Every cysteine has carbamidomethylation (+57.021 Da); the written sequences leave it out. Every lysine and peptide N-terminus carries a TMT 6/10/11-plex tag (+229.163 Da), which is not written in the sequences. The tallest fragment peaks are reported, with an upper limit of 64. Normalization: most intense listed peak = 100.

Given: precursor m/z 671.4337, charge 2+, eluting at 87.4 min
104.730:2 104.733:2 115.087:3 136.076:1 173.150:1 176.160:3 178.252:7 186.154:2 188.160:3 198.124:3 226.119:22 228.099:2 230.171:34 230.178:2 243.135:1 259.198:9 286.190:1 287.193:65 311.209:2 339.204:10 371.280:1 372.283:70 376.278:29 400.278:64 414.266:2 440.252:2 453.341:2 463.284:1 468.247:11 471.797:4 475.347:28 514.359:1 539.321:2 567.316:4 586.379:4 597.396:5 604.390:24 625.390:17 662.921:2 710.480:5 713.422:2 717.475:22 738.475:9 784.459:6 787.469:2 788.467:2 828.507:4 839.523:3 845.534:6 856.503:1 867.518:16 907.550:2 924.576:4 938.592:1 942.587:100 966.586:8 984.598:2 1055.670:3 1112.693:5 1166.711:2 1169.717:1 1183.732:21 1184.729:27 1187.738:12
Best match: GIPQIEVK (prob. 99%)
Chemical formula: C56[13C]8H110N12[15N]2O16
Calculated mass: 1340.8433 Da
Intensity explained: 83%
Cleavages seen: 7 of 7
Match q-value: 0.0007
Protein's organism: Desulfitobacterium hafniense
Matched peaks:
376.28 y1
475.35 y2
604.39 y3
717.48 y4
845.53 y5
942.59 y6
471.80 y6++
1055.67 y7
287.19 b1
400.28 b2
625.39 b4
738.48 b5
867.52 b6
966.59 b7
586.38 y3-H2O
828.51 y5-NH3
414.27 y5-H2O++
924.58 y6-H2O
463.28 y6-NH3++
259.20 a1
372.28 a2
597.40 a4
710.48 a5
839.52 a6
938.59 a7
662.92 parent-NH3++
198.12 internal-PQ-CO
226.12 internal-PQ
243.14 internal-IE
339.20 internal-IPQ
468.25 internal-PQIE
567.32 internal-PQIEV
230.17 tag ion

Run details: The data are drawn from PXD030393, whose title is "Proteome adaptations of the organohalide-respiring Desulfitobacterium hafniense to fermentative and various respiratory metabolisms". Species sampled: Desulfitobacterium hafniense DCB-2. Digestion was done with trypsin. Mass spectrometer Orbitrap Fusion Lumos, fragmentation HCD.